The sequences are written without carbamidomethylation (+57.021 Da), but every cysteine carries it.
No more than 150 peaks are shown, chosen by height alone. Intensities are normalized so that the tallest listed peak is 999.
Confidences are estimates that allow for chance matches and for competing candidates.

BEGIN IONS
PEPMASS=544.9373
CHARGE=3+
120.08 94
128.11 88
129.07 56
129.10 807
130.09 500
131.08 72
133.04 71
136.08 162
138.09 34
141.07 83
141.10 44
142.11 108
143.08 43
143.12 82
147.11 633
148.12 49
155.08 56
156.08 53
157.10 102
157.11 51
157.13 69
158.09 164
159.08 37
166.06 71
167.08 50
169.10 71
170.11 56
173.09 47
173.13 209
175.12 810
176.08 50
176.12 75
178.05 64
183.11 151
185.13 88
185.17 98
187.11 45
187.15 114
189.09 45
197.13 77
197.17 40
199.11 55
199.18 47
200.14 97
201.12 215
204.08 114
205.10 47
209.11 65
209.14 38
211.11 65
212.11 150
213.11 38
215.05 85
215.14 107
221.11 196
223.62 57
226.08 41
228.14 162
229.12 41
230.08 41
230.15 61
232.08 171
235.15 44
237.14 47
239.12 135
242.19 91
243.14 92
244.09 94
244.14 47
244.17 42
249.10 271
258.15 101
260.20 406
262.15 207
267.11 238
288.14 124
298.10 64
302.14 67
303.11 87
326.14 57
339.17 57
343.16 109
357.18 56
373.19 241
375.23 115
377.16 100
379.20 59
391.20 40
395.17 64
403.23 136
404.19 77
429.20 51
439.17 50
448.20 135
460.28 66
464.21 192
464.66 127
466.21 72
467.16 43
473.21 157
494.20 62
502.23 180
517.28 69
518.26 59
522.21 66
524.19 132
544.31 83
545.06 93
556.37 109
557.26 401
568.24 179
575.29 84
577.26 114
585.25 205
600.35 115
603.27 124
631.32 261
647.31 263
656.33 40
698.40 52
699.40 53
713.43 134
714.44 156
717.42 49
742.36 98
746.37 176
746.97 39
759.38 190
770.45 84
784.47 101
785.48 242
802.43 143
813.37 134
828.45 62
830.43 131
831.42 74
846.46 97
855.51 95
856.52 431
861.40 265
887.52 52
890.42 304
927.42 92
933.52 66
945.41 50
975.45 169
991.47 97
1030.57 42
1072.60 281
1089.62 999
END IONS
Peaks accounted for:
- 147.11: y1
- 260.20: y2
- 375.23: y3
- 802.43: y7
- 267.11: b2
- 395.17: b3
- 466.21: b4
- 603.27: b5
- 302.14: b5(2+)
- 473.21: b8(2+)
- 129.10: y1-18
- 130.09: y1-17
- 242.19: y2-18
- 249.10: b2-18
- 377.16: b3-18
- 448.20: b4-18
- 585.25: b5-18
- 813.37: b7-18
- 927.42: b8-18
- 464.21: b8-18(2+)
- 239.12: a2
- 339.17: int. ENL-18
- 343.16: int. VEN
- 357.18: int. ENL
- 429.20: int. LEAD
- 148.12: y1 iso1
Leading candidate: EHQAHVENLEADIK (high, 99%)
PTMs: none
Elemental formula: C69H109N21O25
Precursor error: -0.2 ppm
Matched intensity: 26%
Cleavages seen: 9 of 13
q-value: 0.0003
Protein match: Golgin subfamily A member 4 (GOLGA4, Q13439)
Position in protein: 774-787
Precursor neutral mass: 1631.790 Da

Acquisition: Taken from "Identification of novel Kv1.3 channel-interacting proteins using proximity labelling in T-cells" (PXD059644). Taxon: Homo sapiens. Experimental condition: strain: Jurkat clone E6-1; material: cells; medium: RPMI-1640 with 10% FBS. Cleaved with trypsin. Run on Q Exactive. The peak lists were processed by MaxQuant, which moves fragments of known charge to their 1+ m/z.